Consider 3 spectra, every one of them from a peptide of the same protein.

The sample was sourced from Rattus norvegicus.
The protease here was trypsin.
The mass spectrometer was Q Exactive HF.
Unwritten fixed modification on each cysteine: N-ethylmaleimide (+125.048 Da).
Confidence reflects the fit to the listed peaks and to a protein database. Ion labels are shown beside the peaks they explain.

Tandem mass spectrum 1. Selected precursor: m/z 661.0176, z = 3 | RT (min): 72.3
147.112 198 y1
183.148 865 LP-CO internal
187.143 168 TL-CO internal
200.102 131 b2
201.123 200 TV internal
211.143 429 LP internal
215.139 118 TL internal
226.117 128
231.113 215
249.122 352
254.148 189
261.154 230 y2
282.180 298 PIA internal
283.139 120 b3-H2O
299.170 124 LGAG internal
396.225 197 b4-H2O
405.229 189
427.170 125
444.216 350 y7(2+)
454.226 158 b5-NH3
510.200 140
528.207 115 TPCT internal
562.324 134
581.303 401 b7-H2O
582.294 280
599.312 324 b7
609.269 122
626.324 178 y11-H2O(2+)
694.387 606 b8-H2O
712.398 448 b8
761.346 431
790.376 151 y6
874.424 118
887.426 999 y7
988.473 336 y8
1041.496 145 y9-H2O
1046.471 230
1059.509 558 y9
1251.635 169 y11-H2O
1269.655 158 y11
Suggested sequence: QATLGAGLPIATPCTTVNK, probability 99%

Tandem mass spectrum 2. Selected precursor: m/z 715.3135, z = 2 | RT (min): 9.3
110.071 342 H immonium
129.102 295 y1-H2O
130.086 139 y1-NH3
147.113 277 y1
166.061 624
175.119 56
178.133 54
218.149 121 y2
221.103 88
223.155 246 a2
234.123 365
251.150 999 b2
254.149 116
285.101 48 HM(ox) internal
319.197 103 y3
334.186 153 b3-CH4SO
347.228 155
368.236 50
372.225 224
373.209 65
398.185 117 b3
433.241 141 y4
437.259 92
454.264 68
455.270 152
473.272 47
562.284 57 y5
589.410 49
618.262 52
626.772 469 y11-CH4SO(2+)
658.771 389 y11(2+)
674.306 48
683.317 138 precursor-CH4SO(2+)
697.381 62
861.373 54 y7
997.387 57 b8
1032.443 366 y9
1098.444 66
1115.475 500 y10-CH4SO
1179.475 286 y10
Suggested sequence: IHM(ox)GNCAENTAK, probability 99%

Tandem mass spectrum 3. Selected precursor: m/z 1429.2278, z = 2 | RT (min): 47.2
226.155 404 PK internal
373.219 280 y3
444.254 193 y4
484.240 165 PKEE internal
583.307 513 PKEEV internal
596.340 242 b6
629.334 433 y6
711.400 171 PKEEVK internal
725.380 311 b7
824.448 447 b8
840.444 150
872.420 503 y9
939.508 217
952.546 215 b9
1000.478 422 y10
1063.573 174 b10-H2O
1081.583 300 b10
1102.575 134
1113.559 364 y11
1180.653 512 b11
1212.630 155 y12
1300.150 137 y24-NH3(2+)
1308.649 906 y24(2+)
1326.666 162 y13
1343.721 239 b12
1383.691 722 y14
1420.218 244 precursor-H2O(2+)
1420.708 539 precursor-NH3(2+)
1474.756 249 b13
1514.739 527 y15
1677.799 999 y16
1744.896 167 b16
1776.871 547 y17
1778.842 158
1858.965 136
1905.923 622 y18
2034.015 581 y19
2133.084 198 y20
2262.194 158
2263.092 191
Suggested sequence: AGIPKEEVKEVYMGNVIQGGEGQAPTR, probability 99%

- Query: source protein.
  Acetyl-CoA acetyltransferase, mitochondrial (Acat1, P17764).

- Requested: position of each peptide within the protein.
  AGIPKEEVKEVYMGNVIQGGEGQAPTR (76-102), QATLGAGLPIATPCTTVNK (103-121), IHMGNCAENTAK (188-199).

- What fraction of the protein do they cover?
  In residues: 58 of 424, or 14%.